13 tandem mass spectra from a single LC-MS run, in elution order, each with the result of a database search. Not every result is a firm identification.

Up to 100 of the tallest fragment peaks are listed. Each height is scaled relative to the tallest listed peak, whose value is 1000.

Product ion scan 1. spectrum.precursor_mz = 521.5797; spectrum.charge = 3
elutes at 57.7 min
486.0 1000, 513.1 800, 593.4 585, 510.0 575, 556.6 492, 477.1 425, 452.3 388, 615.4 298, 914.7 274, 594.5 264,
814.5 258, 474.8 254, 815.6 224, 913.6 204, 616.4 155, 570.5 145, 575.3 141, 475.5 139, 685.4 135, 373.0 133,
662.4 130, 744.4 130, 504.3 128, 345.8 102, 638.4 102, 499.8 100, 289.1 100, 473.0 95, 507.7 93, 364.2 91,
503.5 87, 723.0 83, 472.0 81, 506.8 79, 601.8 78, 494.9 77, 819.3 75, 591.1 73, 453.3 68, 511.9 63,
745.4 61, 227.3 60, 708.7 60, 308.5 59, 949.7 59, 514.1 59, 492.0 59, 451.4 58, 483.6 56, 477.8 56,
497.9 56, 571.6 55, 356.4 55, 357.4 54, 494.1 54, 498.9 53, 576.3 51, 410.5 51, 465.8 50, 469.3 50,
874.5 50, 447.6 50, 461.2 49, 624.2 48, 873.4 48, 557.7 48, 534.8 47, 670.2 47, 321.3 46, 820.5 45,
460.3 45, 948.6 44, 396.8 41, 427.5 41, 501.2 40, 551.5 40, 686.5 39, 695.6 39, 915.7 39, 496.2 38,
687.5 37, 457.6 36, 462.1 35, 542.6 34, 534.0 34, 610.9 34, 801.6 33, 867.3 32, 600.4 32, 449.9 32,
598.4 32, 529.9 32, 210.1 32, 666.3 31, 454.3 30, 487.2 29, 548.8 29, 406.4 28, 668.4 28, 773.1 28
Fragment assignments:
  289.1 y2
  345.8 b6(2+)
  373.0 y5(2+)
  452.3 y3
  453.3 y3 isotope
  474.8 b8(2+)
  486.0 y7(2+)
  556.6 b9(2+)
  575.3 b5-18
  576.3 b5-18 isotope
  593.4 b5
  594.5 b5 isotope
  615.4 y4
  616.4 y4 isotope
  744.4 y5
  745.4 y5 isotope
  873.4 y6
  948.6 b8
Suggested sequence: EHINVPEEYYNR, high, 99%
Precursor mass error: +0.7 ppm

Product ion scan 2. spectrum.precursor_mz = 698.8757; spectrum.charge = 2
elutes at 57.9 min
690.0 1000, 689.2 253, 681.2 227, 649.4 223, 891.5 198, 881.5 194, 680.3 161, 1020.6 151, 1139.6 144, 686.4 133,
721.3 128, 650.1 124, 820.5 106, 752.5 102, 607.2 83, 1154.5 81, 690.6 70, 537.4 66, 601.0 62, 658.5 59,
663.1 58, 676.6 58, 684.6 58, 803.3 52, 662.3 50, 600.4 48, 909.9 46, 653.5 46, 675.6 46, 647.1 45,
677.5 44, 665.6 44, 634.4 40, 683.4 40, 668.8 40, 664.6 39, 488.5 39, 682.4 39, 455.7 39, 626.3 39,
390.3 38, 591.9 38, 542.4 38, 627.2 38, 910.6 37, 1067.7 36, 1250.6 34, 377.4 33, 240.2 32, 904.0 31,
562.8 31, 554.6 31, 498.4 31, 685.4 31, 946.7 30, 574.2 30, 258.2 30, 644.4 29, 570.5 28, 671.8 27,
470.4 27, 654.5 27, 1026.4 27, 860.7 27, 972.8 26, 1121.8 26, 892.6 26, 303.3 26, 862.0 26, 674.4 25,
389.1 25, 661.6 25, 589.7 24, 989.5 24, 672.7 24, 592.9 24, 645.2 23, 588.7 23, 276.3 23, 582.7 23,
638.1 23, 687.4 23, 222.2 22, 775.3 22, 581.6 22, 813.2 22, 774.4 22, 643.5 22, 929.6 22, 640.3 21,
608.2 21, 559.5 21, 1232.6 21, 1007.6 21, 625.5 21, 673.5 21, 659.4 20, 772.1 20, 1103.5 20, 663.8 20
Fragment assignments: no assignments
Suggested sequence: no reliable match

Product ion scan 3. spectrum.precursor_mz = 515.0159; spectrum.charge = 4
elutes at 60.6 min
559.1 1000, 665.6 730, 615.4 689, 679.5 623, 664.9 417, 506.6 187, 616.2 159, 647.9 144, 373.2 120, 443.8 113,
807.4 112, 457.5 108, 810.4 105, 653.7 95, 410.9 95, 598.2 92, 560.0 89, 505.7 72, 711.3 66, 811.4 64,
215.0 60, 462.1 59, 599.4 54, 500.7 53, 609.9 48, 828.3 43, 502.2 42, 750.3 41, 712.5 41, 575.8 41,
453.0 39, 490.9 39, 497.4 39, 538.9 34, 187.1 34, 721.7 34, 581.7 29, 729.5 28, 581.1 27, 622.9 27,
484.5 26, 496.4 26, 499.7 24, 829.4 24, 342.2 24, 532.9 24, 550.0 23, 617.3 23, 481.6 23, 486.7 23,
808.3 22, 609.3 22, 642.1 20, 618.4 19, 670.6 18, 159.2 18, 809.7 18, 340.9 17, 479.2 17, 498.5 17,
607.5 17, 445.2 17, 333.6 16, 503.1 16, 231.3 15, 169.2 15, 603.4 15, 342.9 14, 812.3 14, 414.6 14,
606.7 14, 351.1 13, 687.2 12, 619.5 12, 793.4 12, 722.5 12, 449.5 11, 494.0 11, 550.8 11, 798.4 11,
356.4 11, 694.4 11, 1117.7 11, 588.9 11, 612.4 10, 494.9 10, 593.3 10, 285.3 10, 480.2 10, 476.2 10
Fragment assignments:
  215.0 b2
  373.2 y3
  410.9 y11(3+)
  443.8 y12(3+)
  502.2 y4
  503.1 y4 isotope
  559.1 b5 or y10(2+)
  598.2 b6-18
  615.4 y11(2+)
  653.7 y18(3+)
  664.9 y12(2+)
  711.3 b7-18
  729.5 b7
  807.4 y15(2+)
  810.4 b8-18
  828.3 b8
  829.4 b8 isotope
Suggested sequence: VDTENGIVIPHAHGDEVVR, high, 99%
Precursor mass error: +0.4 ppm

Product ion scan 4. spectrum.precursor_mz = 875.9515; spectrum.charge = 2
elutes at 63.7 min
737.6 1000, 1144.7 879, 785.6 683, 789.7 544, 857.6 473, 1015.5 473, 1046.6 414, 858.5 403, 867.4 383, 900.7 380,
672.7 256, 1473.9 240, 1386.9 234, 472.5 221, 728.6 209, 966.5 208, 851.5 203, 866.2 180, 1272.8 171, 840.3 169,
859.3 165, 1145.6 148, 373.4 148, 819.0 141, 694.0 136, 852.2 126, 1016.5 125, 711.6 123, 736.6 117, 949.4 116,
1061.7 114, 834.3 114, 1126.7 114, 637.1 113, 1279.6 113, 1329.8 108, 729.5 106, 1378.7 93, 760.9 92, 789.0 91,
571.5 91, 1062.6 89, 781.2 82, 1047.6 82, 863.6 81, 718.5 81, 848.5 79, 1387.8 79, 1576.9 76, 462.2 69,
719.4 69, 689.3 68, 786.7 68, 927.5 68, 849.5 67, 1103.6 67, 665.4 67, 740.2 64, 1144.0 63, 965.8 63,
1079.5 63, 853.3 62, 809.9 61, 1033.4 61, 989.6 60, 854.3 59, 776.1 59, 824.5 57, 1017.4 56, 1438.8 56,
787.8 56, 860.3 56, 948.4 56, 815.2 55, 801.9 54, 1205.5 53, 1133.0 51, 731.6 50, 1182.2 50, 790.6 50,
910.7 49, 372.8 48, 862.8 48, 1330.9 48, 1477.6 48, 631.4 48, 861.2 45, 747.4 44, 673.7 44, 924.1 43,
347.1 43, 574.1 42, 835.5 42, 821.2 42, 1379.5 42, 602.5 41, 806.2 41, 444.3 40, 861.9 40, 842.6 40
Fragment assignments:
  373.4 y3
  472.5 y4
  571.5 y5
  637.1 y11(2+)
  672.7 y6
  673.7 y6 isotope
  694.0 y13(2+)
  718.5 b7-18
  728.6 y14-18(2+)
  736.6 b7
  737.6 y14(2+)
  785.6 y7
  786.7 y7 isotope
  851.5 b8
  867.4 parent-18(2+)
  900.7 y8
  948.4 b9-18
  949.4 b9-17
  966.5 b9
  1015.5 y9
  1016.5 y9 isotope
  1079.5 b10
  1126.7 y10-18
  1144.7 y10
  1145.6 y10 isotope
  1272.8 y11
  1329.8 y12
  1330.9 y12 isotope
  1378.7 b13
  1386.9 y13
  1387.8 y13 isotope
  1473.9 y14
  1576.9 b15
Suggested sequence: NYSGGKEDDITVVVVR, high, 99%
Precursor mass error: -0.7 ppm

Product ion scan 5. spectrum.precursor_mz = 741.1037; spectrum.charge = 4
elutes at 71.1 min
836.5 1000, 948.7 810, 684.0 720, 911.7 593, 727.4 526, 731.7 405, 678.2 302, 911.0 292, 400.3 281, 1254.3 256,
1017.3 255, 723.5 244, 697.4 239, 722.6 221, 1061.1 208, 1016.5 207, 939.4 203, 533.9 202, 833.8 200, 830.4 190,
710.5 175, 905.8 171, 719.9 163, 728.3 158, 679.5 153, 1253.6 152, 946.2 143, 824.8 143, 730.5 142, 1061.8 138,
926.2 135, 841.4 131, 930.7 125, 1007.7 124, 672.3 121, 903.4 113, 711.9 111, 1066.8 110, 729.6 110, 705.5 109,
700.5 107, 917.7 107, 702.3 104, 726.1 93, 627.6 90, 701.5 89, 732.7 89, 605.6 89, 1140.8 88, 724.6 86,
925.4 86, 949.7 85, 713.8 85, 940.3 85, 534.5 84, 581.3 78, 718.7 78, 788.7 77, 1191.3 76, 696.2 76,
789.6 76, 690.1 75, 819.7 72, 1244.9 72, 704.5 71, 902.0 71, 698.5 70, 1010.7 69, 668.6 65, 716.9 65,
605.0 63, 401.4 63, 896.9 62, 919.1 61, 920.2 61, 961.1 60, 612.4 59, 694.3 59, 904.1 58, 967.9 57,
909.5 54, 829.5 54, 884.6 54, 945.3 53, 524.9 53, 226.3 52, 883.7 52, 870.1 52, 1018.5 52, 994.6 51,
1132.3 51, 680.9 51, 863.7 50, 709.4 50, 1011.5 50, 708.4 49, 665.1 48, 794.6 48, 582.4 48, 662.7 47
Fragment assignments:
  533.9 y9(2+)
  581.3 y5
  678.2 y17(3+)
  710.5 y6
  719.9 y12(2+)
  829.5 b7
  836.5 y21(3+)
  841.4 y7
  903.4 y15(2+)
  939.4 b16-18(2+) or b24(3+)
  948.7 b16(2+)
  967.9 y16(2+)
  1016.5 y17(2+)
  1061.1 b18(2+)
  1066.8 y9 or y18(2+)
  1140.8 y19(2+)
  1191.3 b20(2+)
  1253.6 y21(2+)
Suggested sequence: TEPKPEFTPETEHNEEPQMELLAHK, high, 99%
Precursor mass error: -0.2 ppm

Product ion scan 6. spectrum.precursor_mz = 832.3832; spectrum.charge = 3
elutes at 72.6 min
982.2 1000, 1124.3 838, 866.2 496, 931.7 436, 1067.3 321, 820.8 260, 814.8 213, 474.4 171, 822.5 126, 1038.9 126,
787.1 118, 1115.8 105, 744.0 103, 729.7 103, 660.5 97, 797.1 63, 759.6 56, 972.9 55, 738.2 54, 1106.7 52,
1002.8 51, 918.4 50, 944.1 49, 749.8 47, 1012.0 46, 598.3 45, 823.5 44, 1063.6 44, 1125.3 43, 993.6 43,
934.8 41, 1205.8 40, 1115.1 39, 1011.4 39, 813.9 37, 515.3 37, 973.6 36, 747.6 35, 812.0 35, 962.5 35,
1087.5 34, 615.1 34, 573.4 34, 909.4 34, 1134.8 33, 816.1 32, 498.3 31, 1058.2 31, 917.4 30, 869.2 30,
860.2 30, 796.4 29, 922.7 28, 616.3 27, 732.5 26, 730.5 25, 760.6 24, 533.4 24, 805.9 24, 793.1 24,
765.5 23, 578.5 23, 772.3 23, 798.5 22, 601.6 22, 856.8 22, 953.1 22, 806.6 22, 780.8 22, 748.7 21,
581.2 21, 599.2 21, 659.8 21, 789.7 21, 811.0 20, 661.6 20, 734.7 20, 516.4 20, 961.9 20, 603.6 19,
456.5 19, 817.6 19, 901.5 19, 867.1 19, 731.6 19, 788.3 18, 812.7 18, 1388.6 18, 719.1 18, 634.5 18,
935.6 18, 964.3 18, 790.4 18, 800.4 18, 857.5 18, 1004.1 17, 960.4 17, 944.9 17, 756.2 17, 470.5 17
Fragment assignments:
  474.4 y4
  533.4 b5
  573.4 y5
  615.1 y12(2+)
  660.5 y6
  661.6 y6 isotope
  729.7 y14(2+)
  744.0 y22-18(3+)
  759.6 y7
  760.6 y7 isotope
  765.5 b7
  787.1 y15(2+)
  822.5 y16(2+)
  866.2 y17(2+)
  869.2 b17(2+)
  931.7 y18(2+)
  982.2 y19(2+)
  1038.9 y20(2+)
  1067.3 y21(2+)
  1124.3 y22(2+)
Suggested sequence: TFNGLTMSADNDHSSSAVSVPTEK, high, 99%
Precursor mass error: -0.2 ppm

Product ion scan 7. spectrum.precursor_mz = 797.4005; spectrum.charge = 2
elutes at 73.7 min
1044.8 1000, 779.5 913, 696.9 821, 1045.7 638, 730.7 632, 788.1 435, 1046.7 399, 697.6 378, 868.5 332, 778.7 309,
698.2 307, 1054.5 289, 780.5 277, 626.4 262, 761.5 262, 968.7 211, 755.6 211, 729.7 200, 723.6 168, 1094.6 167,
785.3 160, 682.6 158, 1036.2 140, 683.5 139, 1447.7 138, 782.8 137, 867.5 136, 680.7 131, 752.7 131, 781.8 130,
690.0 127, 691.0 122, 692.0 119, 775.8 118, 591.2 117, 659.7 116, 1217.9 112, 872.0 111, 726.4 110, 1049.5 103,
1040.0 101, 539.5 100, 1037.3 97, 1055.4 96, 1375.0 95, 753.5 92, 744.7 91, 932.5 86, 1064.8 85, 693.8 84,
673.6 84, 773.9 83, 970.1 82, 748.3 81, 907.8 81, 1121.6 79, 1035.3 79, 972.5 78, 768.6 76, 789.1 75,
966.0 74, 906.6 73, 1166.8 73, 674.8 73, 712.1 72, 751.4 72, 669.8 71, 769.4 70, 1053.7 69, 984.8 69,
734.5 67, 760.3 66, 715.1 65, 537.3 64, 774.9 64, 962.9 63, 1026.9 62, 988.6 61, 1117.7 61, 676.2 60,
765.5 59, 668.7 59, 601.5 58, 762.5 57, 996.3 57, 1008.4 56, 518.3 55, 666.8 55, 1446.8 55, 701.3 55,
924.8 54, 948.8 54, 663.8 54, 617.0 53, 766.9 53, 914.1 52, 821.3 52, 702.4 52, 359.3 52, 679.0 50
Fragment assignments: no assignments
Suggested sequence: no peptide assigned

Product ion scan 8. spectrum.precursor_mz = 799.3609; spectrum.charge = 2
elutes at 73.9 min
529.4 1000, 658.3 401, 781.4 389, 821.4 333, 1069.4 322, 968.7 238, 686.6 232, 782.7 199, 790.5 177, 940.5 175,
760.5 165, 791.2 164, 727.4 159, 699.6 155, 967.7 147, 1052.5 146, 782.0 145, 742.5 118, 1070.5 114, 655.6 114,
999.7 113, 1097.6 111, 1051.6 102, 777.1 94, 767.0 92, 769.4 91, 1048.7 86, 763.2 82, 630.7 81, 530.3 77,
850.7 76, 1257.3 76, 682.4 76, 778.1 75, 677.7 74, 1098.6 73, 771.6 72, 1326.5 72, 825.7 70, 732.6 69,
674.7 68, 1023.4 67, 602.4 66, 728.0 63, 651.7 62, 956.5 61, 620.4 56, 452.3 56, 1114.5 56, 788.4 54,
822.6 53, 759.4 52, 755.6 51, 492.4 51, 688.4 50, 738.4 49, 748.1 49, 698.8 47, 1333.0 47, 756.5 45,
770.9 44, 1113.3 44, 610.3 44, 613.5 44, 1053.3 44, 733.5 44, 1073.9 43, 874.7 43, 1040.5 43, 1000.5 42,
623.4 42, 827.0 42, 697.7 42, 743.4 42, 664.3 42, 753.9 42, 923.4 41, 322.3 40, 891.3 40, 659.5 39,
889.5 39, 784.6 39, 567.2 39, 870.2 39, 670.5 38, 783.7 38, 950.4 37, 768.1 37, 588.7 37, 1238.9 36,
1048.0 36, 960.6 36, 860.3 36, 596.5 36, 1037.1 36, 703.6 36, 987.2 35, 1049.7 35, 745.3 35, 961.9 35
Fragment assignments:
  529.4 y4
  530.3 y4 isotope
  602.4 a5
  658.3 y5
  659.5 y5 isotope
  686.6 y10(2+)
  759.4 b6-18
  760.5 b6-17
  790.5 parent-18(2+)
  791.2 parent-17(2+)
  821.4 y6
  923.4 b7-17
  940.5 b7
  950.4 y7-18
  968.7 y7
  1051.6 b8-18
  1052.5 b8-17
  1069.4 b8
  1070.5 b8 isotope
  1097.6 y8
  1098.6 y8 isotope
  1326.5 b10
Suggested sequence: LINC(cam)EFYEPC(cam)PR, high, 99%
Precursor mass error: +0.5 ppm

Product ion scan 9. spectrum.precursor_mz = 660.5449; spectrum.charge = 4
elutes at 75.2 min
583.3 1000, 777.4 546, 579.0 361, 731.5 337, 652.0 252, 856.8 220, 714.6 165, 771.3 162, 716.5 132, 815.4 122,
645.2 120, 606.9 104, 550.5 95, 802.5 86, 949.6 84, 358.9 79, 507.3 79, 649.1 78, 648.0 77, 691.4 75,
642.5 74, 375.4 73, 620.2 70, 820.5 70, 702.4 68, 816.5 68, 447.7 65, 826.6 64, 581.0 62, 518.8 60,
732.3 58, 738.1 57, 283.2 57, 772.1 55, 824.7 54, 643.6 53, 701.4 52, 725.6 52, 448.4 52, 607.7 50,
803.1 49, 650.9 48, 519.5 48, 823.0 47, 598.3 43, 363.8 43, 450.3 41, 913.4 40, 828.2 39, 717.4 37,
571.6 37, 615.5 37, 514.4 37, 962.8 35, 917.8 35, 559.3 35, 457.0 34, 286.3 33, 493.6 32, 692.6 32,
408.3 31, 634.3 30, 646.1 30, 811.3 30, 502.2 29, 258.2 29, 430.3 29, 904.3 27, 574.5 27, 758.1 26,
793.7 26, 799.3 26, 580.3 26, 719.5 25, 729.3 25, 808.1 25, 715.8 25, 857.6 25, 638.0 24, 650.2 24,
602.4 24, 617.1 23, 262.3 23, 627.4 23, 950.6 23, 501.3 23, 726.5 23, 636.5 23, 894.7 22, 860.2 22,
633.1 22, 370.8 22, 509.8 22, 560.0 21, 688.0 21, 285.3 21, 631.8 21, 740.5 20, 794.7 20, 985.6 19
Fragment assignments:
  450.3 y3
  550.5 y9(2+)
  579.0 y4
  583.3 b9(2+)
  606.9 y10(2+)
  714.6 b11(2+)
  716.5 y5
  717.4 y5 isotope
  731.5 y18(3+)
  771.3 b12(2+) or y19-18(3+)
  777.4 y19(3+)
  802.5 y13(2+)
  815.4 y6
  816.5 y6 isotope
  856.8 b14(2+)
  985.6 y8
Suggested sequence: YFHSDRDDEYVLNGIVHEC(cam)DR, high, 99%
Precursor mass error: -0.1 ppm

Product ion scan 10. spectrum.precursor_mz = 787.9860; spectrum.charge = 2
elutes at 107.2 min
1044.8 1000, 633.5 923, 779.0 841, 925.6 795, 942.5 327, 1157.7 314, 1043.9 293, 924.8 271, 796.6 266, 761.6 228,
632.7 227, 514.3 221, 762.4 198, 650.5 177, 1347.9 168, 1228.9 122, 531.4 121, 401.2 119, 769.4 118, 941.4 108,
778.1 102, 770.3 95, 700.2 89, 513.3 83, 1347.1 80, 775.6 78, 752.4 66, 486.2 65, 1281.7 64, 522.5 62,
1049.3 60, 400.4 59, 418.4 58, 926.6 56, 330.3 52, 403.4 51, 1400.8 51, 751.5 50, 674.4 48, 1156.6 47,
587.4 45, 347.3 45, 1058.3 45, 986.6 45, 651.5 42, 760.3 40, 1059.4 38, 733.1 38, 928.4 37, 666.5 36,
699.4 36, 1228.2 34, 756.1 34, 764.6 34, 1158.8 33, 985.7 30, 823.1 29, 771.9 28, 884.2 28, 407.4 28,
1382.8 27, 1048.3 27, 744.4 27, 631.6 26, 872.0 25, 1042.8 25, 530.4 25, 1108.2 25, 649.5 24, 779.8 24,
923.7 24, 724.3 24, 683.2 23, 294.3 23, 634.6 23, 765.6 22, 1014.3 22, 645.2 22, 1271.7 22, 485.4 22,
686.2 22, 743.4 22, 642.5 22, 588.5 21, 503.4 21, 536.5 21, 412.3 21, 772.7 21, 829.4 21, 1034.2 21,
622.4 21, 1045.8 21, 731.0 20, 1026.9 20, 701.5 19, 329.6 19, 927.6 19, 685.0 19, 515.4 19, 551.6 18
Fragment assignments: no assignments
Suggested sequence: none found

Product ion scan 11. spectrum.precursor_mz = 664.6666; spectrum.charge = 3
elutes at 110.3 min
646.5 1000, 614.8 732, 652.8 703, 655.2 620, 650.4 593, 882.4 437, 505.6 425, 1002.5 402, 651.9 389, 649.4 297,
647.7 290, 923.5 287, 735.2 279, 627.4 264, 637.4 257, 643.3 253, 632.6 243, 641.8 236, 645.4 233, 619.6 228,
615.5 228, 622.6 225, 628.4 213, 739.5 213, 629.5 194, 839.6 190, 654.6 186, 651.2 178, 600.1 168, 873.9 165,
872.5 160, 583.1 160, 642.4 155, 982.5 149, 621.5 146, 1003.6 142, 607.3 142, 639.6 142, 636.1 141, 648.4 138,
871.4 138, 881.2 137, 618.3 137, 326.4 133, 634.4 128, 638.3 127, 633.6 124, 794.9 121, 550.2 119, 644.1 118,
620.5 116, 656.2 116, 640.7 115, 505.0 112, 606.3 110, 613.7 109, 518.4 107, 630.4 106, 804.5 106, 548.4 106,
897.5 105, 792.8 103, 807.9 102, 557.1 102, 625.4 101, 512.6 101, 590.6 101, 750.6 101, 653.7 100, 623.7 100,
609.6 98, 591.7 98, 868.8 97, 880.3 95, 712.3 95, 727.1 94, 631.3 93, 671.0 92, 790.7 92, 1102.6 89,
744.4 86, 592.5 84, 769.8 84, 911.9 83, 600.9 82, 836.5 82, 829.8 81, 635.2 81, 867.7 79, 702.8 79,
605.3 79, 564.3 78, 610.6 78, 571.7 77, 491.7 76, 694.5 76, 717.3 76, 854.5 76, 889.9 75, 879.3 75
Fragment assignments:
  326.4 b3
  491.7 y8(2+)
  505.6 y4
  548.4 y9(2+)
  621.5 b6
  627.4 b11(2+)
  652.8 y5
  653.7 y5 isotope
  671.0 b12(2+)
  739.5 y6
  750.6 b7
  868.8 y7
  882.4 y15(2+)
  897.5 b8
  982.5 y8
Suggested sequence: NNPPVVEFINESFPNFK, fairly high, 90%
Precursor mass error: -0.5 ppm

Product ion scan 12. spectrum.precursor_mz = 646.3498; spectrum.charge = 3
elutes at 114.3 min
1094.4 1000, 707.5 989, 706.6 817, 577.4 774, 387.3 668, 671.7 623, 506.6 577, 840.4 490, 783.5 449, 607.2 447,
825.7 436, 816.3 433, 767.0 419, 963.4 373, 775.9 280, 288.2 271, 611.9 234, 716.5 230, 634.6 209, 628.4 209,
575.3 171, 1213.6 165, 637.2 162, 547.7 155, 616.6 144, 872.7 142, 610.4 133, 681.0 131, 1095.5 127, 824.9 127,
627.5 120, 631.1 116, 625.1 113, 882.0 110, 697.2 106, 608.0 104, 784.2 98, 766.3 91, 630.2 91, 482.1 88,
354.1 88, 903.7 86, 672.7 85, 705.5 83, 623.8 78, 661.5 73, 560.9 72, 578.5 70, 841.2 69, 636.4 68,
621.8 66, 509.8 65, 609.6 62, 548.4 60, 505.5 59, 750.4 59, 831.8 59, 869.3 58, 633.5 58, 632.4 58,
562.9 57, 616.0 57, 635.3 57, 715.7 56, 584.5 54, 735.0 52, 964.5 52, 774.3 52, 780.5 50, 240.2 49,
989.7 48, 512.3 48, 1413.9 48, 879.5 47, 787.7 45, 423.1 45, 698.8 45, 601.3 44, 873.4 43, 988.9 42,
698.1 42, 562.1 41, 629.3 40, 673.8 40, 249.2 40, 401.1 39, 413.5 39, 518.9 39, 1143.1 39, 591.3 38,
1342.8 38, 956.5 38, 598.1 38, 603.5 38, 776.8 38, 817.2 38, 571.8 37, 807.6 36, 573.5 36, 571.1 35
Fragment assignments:
  240.2 b2-18
  354.1 b6(2+)
  547.7 y9(2+)
  575.3 b5-18
  616.6 y10(2+)
  698.8 b12(2+)
  706.6 b6
  840.4 y14(2+)
  882.0 y15-18(2+)
  1094.4 y9
  1095.5 y9 isotope
Suggested sequence: RTSTFLHSPIQKQHEK, fairly high, 85%
Precursor mass error: -0.2 ppm

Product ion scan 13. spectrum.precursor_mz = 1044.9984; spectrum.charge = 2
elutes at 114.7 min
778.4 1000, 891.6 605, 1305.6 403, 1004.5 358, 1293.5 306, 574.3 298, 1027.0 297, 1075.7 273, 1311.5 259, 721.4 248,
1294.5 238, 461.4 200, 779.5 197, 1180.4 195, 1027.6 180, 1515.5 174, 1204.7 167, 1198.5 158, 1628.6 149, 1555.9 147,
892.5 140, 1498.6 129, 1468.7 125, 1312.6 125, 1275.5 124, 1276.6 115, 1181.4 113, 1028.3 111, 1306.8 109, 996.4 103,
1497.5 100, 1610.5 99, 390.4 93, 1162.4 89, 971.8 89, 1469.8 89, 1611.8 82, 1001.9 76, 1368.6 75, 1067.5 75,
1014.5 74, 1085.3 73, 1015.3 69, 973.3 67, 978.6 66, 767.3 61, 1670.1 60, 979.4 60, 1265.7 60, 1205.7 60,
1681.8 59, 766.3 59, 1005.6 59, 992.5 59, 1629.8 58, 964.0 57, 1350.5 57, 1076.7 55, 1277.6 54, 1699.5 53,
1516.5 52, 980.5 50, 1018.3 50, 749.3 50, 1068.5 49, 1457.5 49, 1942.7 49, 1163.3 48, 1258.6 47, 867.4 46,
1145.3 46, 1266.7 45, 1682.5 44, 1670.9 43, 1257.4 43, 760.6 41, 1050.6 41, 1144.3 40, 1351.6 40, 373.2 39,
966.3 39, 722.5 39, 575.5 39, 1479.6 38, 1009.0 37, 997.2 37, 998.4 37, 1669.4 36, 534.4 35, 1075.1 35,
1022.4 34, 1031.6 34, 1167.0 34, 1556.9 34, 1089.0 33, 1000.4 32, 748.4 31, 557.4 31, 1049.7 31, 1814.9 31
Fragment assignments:
  373.2 y3-17
  390.4 y3
  461.4 y4
  574.3 y5
  575.5 y5 isotope
  721.4 y6
  722.5 y6 isotope
  766.3 b8-18
  767.3 b8-17
  778.4 y7
  779.5 y7 isotope
  867.4 b9-18
  891.6 y8
  892.5 y8 isotope
  996.4 b10-18
  1004.5 y9
  1005.6 y9 isotope
  1014.5 b10
  1067.5 b11-18
  1075.7 y10
  1076.7 y10 isotope
  1085.3 b11
  1180.4 b12-18
  1181.4 b12-18 isotope
  1198.5 b12
  1204.7 y11
  1205.7 y11 isotope
  1293.5 b13-18
  1294.5 b13-18 isotope
  1305.6 y12
  1306.8 y12 isotope
  1311.5 b13
  1312.6 b13 isotope
  1350.5 b14-18
  1368.6 b14
  1468.7 y13
  1469.8 y13 isotope
  1497.5 b15-18
  1498.6 b15-17
  1515.5 b15
  1516.5 b15 isotope
  1555.9 y14
  1556.9 y14 isotope
  1611.8 b16-17
  1628.6 b16
  1629.8 b16 isotope
  1681.8 b17-18
  1942.7 b19
Suggested sequence: GSSGMNSYTEALLGFIANEK, high, 99%
Precursor mass error: -0.5 ppm

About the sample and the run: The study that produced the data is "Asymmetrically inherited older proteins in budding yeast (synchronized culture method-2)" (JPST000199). Sample source (organism): Saccharomyces cerevisiae. Recorded for this sample: run type: fraction series; material: mother cells; time: one synchronized cell cycle from virgin G1 cells; fraction: 5. The digesting enzyme was trypsin. The mass spectrometer used for acquisition was LTQ Orbitrap. Fragment masses are of low resolution, good to about 0.5 m/z.